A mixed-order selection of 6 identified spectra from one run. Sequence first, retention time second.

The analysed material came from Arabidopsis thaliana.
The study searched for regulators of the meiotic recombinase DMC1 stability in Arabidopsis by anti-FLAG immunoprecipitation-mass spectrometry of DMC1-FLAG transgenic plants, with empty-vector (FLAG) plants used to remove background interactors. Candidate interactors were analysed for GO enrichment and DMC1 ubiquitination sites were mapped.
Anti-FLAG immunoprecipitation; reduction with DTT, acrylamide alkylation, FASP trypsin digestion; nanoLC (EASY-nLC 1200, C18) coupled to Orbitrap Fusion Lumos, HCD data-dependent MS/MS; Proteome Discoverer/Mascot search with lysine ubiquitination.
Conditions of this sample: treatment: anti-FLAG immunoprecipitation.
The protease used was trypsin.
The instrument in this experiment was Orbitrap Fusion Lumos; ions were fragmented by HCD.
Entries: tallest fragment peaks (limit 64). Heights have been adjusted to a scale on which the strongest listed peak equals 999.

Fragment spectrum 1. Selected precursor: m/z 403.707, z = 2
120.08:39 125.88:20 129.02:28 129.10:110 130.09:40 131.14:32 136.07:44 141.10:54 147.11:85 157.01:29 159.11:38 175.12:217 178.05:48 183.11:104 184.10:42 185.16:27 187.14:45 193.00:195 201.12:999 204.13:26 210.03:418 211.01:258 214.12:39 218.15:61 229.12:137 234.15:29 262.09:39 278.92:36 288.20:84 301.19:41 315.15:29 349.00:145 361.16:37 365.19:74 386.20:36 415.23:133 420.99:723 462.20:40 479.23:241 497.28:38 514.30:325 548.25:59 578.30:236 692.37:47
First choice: DLVNM[Oxidation]AK
P(correct): 99%
Annotated peaks: 147.11 -> y1 | 218.15 -> y2 | 365.19 -> y3 | 479.23 -> y4 | 578.30 -> y5 | 229.12 -> b2 | 129.10 -> y1-H2O | 130.09 -> y1-NH3 | 301.19 -> y3-CH4SO | 415.23 -> y4-CH4SO | 462.20 -> y4-NH3 | 514.30 -> y5-CH4SO | 201.12 -> a2
Eluted at 19.2 min

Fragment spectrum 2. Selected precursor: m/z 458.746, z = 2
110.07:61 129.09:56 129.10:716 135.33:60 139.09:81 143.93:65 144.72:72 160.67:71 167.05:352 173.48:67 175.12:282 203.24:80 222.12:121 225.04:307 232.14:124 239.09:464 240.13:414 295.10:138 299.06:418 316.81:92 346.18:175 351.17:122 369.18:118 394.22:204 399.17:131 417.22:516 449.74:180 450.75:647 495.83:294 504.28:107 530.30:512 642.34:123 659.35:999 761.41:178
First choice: EKELANGR
P(correct): 99%
Annotated peaks: 175.12 -> y1 | 232.14 -> y2 | 346.18 -> y3 | 417.22 -> y4 | 530.30 -> y5 | 659.35 -> y6 | 394.22 -> y7^2+ | 240.13 -> b2-H2O | 369.18 -> b3-H2O | 449.74 -> parent-H2O^2+
Eluted at 11.7 min

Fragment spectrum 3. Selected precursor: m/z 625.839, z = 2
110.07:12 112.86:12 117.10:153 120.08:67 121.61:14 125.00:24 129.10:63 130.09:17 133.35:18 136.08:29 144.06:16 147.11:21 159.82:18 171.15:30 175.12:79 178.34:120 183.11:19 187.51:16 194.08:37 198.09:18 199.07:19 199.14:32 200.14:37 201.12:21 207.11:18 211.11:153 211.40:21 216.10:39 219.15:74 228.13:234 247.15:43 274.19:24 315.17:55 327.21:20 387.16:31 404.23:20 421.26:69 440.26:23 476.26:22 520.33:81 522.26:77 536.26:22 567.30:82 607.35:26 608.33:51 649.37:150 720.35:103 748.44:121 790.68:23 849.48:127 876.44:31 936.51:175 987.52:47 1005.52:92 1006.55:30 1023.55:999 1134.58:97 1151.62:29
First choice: VQSSTVEVFVR
P(correct): 99%
Annotated peaks: 175.12 -> y1 | 274.19 -> y2 | 421.26 -> y3 | 520.33 -> y4 | 649.37 -> y5 | 748.44 -> y6 | 849.48 -> y7 | 936.51 -> y8 | 1023.55 -> y9 | 228.13 -> b2 | 315.17 -> b3 | 404.23 -> y3-NH3 | 1134.58 -> y10-NH3 | 567.30 -> y10-H2O^2+ | 211.11 -> b2-NH3 | 200.14 -> a2 | 198.09 -> internal-QS-H2O | 201.12 -> internal-TV | 216.10 -> internal-QS | 219.15 -> internal-VF-CO | 247.15 -> internal-VF | 120.08 -> immonium F
Eluted at 33.0 min

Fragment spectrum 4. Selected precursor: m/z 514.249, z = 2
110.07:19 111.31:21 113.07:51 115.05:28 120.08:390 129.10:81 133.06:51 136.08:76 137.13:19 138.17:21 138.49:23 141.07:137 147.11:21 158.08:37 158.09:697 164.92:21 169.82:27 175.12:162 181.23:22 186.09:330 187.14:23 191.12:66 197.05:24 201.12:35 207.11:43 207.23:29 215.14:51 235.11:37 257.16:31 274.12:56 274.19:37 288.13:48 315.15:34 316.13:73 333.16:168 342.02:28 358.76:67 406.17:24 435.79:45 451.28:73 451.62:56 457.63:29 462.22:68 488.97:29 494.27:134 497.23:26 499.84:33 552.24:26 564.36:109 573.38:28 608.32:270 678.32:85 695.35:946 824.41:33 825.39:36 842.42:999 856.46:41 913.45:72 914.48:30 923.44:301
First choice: NAFSNGYVR
P(correct): 99%
Annotated peaks: 175.12 -> y1 | 274.19 -> y2 | 494.27 -> y4 | 608.32 -> y5 | 695.35 -> y6 | 842.42 -> y7 | 913.45 -> y8 | 186.09 -> b2 | 333.16 -> b3 | 257.16 -> y2-NH3 | 678.32 -> y6-NH3 | 824.41 -> y7-H2O | 825.39 -> y7-NH3 | 315.15 -> b3-H2O | 316.13 -> b3-NH3 | 158.09 -> a2 | 207.11 -> internal-FS-CO | 235.11 -> internal-FS | 406.17 -> internal-FSNG | 120.08 -> immonium F | 136.08 -> immonium Y
Eluted at 25.7 min

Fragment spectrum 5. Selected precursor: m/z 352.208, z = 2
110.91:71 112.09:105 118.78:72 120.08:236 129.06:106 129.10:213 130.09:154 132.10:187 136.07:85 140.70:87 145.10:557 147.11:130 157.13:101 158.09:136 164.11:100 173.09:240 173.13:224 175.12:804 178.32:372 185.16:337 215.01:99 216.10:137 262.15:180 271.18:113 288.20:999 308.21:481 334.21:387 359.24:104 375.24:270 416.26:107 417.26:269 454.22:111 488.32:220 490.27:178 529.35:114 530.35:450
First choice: AGSLSLR
P(correct): 95%
Annotated peaks: 175.12 -> y1 | 288.20 -> y2 | 375.24 -> y3 | 488.32 -> y4 | 129.06 -> b2 | 216.10 -> b3 | 158.09 -> y1-NH3 | 271.18 -> y2-NH3 | 112.09 -> immonium R-NH3
Eluted at 21.8 min

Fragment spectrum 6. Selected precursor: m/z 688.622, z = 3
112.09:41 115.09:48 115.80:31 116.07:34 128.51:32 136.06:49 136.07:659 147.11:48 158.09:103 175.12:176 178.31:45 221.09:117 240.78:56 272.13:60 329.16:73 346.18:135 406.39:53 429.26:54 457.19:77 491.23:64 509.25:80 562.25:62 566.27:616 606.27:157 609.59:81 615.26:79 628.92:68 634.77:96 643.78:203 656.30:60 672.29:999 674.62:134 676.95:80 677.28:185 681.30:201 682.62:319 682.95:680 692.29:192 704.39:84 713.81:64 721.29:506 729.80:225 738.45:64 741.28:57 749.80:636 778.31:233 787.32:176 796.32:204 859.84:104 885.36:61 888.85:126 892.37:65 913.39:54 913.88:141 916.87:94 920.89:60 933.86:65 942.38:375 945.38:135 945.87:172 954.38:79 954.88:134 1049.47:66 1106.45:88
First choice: YGGGRDDGYGGGRDDGYGGGR
P(correct): 99%
Annotated peaks: 175.12 -> y1 | 346.18 -> y4 | 509.25 -> y5 | 566.27 -> y6 | 681.30 -> y7 | 796.32 -> y8 | 562.25 -> y12^2+ | 643.78 -> y13^2+ | 672.29 -> y14^2+ | 729.80 -> y15^2+ | 787.32 -> y16^2+ | 615.26 -> y19^3+ | 221.09 -> b2 | 491.23 -> b5 | 606.27 -> b6 | 721.29 -> b7 | 778.31 -> b8 | 634.77 -> b13^2+ | 692.29 -> b14^2+ | 749.80 -> b15^2+ | 859.84 -> b17^2+ | 916.87 -> b19^2+ | 945.38 -> b20^2+ | 158.09 -> y1-NH3 | 272.13 -> y3-NH3 | 329.16 -> y4-NH3 | 1106.45 -> y12-NH3 | 885.36 -> y18-NH3^2+ | 913.39 -> y19-H2O^2+ | 913.88 -> y19-NH3^2+ | 942.38 -> y20-NH3^2+ | 741.28 -> b15-NH3^2+ | 682.62 -> parent-H2O^3+ | 682.95 -> parent-NH3^3+ | 112.09 -> immonium R-NH3 | 136.07 -> immonium Y | 945.87 -> b20^2+ isotope
Eluted at 19.4 min